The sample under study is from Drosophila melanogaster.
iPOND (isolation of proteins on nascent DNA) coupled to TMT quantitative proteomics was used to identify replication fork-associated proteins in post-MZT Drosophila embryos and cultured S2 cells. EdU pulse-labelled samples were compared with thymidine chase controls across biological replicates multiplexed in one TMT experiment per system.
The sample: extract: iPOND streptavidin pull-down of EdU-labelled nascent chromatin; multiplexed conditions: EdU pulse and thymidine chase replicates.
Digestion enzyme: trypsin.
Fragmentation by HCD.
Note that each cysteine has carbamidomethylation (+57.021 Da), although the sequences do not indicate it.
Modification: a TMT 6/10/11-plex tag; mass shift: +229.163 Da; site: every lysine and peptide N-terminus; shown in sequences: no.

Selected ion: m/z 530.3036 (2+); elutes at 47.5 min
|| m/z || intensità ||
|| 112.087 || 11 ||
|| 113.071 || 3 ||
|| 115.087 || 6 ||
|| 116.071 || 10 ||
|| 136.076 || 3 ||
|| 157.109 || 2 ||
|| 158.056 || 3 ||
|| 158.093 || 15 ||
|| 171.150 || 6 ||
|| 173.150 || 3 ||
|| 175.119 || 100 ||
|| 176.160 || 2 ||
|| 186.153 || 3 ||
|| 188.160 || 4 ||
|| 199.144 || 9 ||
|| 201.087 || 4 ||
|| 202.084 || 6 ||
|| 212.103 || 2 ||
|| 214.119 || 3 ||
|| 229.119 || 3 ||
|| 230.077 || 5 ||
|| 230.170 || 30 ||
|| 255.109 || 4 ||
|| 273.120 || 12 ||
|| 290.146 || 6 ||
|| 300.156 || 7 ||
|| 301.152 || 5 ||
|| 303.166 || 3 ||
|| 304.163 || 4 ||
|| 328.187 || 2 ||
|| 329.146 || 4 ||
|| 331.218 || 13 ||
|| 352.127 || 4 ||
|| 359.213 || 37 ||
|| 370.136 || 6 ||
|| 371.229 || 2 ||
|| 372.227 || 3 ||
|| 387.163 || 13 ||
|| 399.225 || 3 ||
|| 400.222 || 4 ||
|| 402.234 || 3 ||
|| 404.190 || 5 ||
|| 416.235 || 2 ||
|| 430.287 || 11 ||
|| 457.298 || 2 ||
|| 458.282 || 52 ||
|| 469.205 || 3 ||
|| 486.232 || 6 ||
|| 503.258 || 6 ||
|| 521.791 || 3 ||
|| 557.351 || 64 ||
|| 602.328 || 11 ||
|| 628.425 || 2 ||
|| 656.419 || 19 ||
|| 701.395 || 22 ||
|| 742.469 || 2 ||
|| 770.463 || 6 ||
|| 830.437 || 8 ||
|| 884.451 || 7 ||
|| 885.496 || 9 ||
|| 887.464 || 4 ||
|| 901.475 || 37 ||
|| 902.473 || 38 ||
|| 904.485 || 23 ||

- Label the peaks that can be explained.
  {"175.119": "y1 +R", "290.146": "y2 +D", "404.190": "y3 +N", "503.258": "y4 +V", "602.328": "y5 +V", "701.395": "y6 +V", "359.213": "b1 +E", "458.282": "b2 +V", "557.351": "b3 +V", "656.419": "b4 +V", "770.463": "b5 +N", "885.496": "b6 +D", "157.109": "y1-H2O", "158.093": "y1-NH3", "273.120": "y2-NH3", "387.163": "y3-NH3", "486.232": "y4-NH3", "331.218": "a1", "430.287": "a2", "628.425": "a4", "742.469": "a5", "521.791": "p-NH3 2+", "171.150": "int. VV-CO", "199.144": "int. VV", "202.084": "int. ND-CO", "214.119": "int. VN", "230.077": "int. ND", "329.146": "int. VND", "112.087": "immonium R-NH3", "230.170": "cleaved tag"}

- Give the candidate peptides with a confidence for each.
  * EVVVNDR - 99%

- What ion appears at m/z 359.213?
  m/z 359.213 represents b1, namely the first residue (E), charge 1+.

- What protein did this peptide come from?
  Ras-related protein Rab7 (Rab7, O76742), residues 49 to 55.

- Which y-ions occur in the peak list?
  y1, y2, y3, y4, y5 and y6.

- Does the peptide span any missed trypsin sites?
  Count: 0.